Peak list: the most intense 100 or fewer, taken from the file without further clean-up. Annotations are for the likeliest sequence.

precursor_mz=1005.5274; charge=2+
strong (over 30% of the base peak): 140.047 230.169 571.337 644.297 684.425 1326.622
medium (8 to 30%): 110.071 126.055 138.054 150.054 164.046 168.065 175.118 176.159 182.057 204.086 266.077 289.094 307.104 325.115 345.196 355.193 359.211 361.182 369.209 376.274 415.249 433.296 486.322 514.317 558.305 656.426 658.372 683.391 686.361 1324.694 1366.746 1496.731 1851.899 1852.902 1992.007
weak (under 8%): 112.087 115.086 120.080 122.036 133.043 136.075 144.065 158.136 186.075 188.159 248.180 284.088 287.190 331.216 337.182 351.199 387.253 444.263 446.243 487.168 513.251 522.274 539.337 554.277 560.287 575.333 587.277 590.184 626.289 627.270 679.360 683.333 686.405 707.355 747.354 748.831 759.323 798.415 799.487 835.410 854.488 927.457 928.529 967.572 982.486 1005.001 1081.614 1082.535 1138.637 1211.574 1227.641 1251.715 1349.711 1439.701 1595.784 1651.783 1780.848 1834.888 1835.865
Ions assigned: 376.274 -> y1, 539.337 -> y2, 686.405 -> y3, 799.487 -> y4, 928.529 -> y5, 1227.641 -> y8, 1324.694 -> y9, 345.196 -> b1, 444.263 -> b2, 558.305 -> b3, 686.361 -> b4, 1082.535 -> b8, 1211.574 -> b9, 658.372 -> a4, 120.080 -> immonium F, 136.075 -> immonium Y, 230.169 -> whole tag
Candidate: [TMT6plex]-DVNQPPSDELFYK[TMT6plex] - 0.90
Modified residues: a TMT 6/10/11-plex tag on the N-terminus and a TMT 6/10/11-plex tag on K13
Formula: C86[13C]8H142N18[15N]2O28
Monoisotopic mass: 2009.0512 Da
Bond coverage: 10 of 12
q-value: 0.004
Neutral mass: 2009.040 Da
Order taken from the database: P6-D8

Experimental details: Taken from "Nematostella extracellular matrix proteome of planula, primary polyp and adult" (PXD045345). Sample origin: Nematostella vectensis. Sample conditions: material: decellularized mesoglea (extracellular matrix). Protein cleavage by trypsin. Acquisition instrument: Q Exactive.